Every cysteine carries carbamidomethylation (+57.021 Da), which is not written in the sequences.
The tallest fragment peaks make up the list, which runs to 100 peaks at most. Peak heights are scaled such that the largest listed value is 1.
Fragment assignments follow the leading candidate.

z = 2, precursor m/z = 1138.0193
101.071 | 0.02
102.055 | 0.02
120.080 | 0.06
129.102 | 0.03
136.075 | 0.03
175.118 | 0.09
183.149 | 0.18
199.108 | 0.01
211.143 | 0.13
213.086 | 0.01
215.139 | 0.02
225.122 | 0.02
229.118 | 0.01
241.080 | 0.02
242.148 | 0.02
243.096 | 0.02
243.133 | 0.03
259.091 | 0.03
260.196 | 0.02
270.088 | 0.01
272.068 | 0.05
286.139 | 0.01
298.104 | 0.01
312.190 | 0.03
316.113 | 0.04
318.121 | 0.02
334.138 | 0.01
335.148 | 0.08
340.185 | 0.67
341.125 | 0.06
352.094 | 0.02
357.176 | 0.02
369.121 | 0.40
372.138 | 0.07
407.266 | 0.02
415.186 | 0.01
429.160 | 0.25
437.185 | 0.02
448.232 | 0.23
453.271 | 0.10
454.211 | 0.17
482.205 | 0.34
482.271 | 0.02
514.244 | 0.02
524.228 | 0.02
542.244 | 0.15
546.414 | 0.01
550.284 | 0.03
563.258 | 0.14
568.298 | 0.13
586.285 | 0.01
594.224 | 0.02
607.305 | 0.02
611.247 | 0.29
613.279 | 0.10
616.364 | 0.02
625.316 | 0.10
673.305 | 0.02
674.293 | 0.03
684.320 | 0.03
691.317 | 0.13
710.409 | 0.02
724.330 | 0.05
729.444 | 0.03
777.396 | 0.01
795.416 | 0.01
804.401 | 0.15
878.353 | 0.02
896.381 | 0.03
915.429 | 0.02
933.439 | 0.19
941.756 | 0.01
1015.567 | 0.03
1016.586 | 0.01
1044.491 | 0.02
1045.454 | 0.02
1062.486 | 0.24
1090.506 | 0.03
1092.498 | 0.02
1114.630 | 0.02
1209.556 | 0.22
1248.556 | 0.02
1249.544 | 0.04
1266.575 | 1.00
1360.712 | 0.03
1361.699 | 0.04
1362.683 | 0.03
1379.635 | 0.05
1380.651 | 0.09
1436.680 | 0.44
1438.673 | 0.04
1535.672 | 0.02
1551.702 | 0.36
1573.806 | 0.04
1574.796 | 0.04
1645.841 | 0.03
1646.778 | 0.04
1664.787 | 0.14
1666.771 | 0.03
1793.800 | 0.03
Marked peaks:
| m/z | ion |
|---|---|
| 101.071 | imm Q |
| 102.055 | imm E |
| 120.080 | imm F |
| 175.118 | y(1) |
| 183.149 | internal-PL-CO |
| 211.143 | internal-PL |
| 215.139 | internal-LE-CO |
| 225.122 | internal-LE-H2O |
| 229.118 | internal-LD |
| 241.080 | internal-EE-H2O |
| 242.148 | internal-LQ |
| 243.133 | internal-LE |
| 259.091 | internal-EE |
| 272.068 | b(2) |
| 286.139 | internal-LDG |
| 318.121 | y(2)-NH3 |
| 334.138 | internal-GFE |
| 335.148 | y(2) |
| 340.185 | internal-PLE |
| 341.125 | a(3) |
| 352.094 | b(3)-NH3 |
| 357.176 | internal-LQD |
| 369.121 | b(3) |
| 448.232 | y(3) |
| 453.271 | internal-PLEL |
| 454.211 | a(4) |
| 482.205 | b(4) |
| 563.258 | y(4) |
| 568.298 | internal-PLELD |
| 594.224 | b(5)-NH3 |
| 611.247 | b(5) |
| 625.316 | internal-PLELDG |
| 673.305 | y(5)-H2O |
| 674.293 | y(5)-NH3 |
| 691.317 | y(5) |
| 724.330 | b(6) |
| 804.401 | y(6) |
| 896.381 | b(8) |
| 915.429 | y(7)-H2O |
| 933.439 | y(7) |
| 1045.454 | y(8)-NH3 |
| 1062.486 | y(8) |
| 1209.556 | y(9) |
| 1248.556 | y(10)-H2O |
| 1249.544 | y(10)-NH3 |
| 1266.575 | y(10) |
| 1436.680 | y(12) |
| 1551.702 | y(13) |
| 1646.778 | y(14)-H2O |
| 1664.787 | y(14) |
Suggested sequence: CQ(-17.03)PLELDGLGFEELQDLCR 75%

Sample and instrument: Sample from Mus musculus. Sample conditions: material: heart. Cleavage enzyme: trypsin. Spectrometer: Q Exactive.